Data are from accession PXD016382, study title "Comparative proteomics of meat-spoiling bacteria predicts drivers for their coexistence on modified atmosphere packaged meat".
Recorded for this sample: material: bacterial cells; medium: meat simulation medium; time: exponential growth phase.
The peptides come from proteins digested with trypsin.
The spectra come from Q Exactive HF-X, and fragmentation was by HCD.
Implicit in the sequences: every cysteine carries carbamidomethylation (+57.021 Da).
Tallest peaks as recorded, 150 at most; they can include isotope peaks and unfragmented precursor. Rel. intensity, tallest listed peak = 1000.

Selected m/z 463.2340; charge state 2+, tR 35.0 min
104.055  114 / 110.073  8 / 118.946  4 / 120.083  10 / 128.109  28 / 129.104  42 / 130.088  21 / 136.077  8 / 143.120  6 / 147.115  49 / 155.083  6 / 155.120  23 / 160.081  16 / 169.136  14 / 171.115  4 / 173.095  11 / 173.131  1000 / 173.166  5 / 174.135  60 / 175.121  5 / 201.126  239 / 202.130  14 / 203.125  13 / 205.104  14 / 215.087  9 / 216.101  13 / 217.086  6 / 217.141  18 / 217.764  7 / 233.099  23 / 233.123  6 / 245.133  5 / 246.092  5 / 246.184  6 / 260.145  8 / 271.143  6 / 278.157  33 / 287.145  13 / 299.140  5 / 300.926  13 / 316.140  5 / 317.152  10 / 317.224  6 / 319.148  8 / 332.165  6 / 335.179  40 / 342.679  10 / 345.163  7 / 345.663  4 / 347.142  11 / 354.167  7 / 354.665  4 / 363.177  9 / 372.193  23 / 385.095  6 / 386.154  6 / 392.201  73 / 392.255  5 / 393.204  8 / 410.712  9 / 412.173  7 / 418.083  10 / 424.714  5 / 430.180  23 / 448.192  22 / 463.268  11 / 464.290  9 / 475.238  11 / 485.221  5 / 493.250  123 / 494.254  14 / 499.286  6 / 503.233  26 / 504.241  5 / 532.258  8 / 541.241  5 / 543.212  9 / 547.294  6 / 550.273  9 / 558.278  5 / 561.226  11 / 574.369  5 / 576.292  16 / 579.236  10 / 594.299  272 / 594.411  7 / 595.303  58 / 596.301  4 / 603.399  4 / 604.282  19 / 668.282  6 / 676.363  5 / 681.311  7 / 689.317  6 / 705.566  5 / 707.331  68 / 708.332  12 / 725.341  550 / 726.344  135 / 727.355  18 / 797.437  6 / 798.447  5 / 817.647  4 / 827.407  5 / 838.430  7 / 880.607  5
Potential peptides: {"SLMTTGGMK": "99%"}
Modifications: none
Formula: C37H68N10O13S2
Precursor mass error: +13.6 ppm
Intensity explained: 84%
Cleavages seen: 8 of 8
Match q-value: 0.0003
Interpreted peaks:
104.055 → imm(M)
129.104 → y1-H2O
130.088 → y1-NH3
147.115 → y1
173.131 → a2
174.135 → a2 isotope
201.126 → b2
202.130 → b2 isotope
205.104 → internal MT-CO
215.087 → internal MT-H2O
216.101 → internal TGG
217.141 → internal LM-CO
233.099 → internal MT
245.133 → internal LM
246.092 → internal GGM
260.145 → y2-H2O
278.157 → y2
317.152 → internal TTGG
332.165 → b3
335.179 → y3
347.142 → internal TGGM
354.167 → y7-H2O++
363.177 → y7++
392.201 → y4
393.204 → y4 isotope
410.712 → y8-H2O++
475.238 → y5-H2O
493.250 → y5
494.254 → y5 isotope
576.292 → y6-H2O
594.299 → y6
595.303 → y6 isotope
596.301 → y6 2nd isotope
707.331 → y7-H2O
708.332 → y7-H2O isotope
725.341 → y7
726.344 → y7 isotope
838.430 → y8